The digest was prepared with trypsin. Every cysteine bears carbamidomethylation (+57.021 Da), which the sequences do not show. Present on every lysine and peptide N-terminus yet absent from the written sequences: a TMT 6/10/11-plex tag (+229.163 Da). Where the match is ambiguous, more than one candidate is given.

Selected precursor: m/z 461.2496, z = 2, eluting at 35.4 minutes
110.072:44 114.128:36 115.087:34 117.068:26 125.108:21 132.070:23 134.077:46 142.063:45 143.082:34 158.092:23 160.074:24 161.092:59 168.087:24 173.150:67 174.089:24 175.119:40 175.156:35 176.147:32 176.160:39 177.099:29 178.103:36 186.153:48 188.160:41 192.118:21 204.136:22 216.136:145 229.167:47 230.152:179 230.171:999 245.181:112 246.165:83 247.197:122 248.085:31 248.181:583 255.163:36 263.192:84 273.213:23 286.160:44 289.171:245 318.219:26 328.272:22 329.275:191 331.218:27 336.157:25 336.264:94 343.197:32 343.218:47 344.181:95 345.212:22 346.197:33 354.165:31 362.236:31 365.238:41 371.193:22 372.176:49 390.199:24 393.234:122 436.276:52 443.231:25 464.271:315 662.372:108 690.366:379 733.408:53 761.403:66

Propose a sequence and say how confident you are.
YAPEAAA (highly likely, 95%)

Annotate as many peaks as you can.
y2-H2O+ = 143.082, y2+ = 161.092, whole tag = 230.171, a1+ = 365.238, b1+ = 393.234, a2+ = 436.276, b2+ = 464.271, a4+ = 662.372, b4+ = 690.366, a5+ = 733.408, b5+ = 761.403

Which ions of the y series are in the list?
y2.

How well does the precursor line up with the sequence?
m/z (calc) = 461.2476; error = +4.3 ppm.

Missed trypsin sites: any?
No missed cleavages.

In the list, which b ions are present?
b1, b2, b4 and b5.